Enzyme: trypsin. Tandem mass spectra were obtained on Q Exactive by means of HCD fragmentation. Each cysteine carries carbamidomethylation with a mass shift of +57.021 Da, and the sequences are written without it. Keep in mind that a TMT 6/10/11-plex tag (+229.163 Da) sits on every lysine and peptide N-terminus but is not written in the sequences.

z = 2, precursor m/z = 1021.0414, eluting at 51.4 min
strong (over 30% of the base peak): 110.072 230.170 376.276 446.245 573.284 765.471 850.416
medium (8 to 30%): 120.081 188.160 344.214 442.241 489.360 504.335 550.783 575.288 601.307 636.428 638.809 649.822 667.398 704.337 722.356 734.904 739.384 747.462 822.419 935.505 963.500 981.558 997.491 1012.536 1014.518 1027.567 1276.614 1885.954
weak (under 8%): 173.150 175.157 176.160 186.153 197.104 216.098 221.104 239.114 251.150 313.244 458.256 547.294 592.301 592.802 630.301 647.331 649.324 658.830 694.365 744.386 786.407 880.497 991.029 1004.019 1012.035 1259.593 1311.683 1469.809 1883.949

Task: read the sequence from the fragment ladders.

Taking the precursor at m/z 1021.0414 with its charge of 2+, we get a neutral mass of 2040.068 Da.

From the C-terminus, the y series, with water plus one proton (19.018) as its origin:
y1 376.276: +357.258 = K(+229.16)
y2 489.360: +113.084 = L/I
y3 636.428: +147.068 = F
y4 765.471: +129.043 = E
y5 880.497: +115.026 = D
y6 1027.567: +147.070 = F
Beyond the last y ion, up to the whole peptide (MH+): 1013.51 = residues not identified by this step

b ions: N-terminus first, starting mass one proton (1.007):
b1 344.214: +343.207 = N with the terminal +229.16
b2 458.256: +114.042 = N
b3 573.284: +115.028 = D
b4 630.301: +57.017 = G
b5 786.407: +156.106 = R
b7 1014.518: +228.111 = perhaps D + L/I, or E + V, or M + P (order unknown)
b9 1276.614: +262.096 = perhaps D + F, or M + M (order unknown)

These steps get as far as NNDGR[gap 228.111]FDEFLK, leaving the gaps open. Mass does not tell L from I, so L stands for either.

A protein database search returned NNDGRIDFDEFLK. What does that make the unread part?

The gap of 228.111 is ID, calculated 228.111.
The peptide's calculated mass is 2040.068 Da.

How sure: high, 99%
Peak labels: 120.081 -> immonium F; 230.170 -> cleaved tag; 344.214 -> b1; 376.276 -> y1; 442.241 -> internal DGRI; 458.256 -> b2; 489.360 -> y2; 573.284 -> b3; 630.301 -> b4; 636.428 -> y3; 638.809 -> b9^2+; 734.904 -> y10^2+; 747.462 -> y4-H2O; 765.471 -> y4; 786.407 -> b5; 880.497 -> y5; 997.491 -> b7-NH3; 1012.035 -> precursor-H2O^2+; 1012.536 -> precursor-NH3^2+; 1014.518 -> b7; 1027.567 -> y6; 1259.593 -> b9-NH3; 1276.614 -> b9